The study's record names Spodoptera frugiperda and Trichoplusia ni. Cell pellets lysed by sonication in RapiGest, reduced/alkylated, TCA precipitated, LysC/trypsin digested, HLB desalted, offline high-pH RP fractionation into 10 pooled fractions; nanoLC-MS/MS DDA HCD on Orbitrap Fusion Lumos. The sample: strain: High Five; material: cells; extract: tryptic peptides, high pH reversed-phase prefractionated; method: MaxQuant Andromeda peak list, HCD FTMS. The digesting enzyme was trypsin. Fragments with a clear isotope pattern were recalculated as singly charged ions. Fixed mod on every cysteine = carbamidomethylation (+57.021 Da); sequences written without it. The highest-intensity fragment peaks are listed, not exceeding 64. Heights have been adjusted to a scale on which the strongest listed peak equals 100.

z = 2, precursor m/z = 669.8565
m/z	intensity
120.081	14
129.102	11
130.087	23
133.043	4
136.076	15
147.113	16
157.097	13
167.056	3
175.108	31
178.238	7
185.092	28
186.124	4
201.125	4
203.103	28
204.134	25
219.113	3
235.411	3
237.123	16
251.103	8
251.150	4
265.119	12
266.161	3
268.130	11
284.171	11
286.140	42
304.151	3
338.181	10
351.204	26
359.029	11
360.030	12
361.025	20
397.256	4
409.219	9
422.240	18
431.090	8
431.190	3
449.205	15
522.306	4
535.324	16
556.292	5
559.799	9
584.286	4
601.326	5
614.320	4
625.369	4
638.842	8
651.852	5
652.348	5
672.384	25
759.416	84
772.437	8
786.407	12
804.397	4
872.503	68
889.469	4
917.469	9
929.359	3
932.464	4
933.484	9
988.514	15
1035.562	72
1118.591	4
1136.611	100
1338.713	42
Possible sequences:
  TTTYLSHLAFGK	99%
Molecular formula: C62H95N15O18 | Precursor mass error: +0.4 ppm | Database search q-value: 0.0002 | Protein's organism: Trichoplusia ni | Precursor neutral mass: 1337.698 Da | Residues whose order the peaks leave open: none
Ions assigned: 1136.611 y10; 759.416 y7; 1035.562 y9; 872.503 y8; 286.140 b3-H2O; 1338.713 parent; 175.108 a2; 185.092 b2-H2O; 203.103 b2; 351.204 y3; 204.134 y2; 672.384 y6; 130.087 y1-NH3; 422.240 y4; 147.113 y1; 237.123 internal TY-CO; 535.324 y5; 988.514 b9; 449.205 b4-H2O; 136.076 Y immonium; 120.081 F immonium; 265.119 internal TY; 129.102 y1-H2O; 338.181 internal LSH; 559.799 y10-H2O++; 409.219 internal SHLA; 917.469 b8; 251.150 internal HL; 804.397 b7; 186.124 y2-H2O; 1118.591 y10-H2O; 201.125 internal LS; 304.151 b3; 219.113 internal AF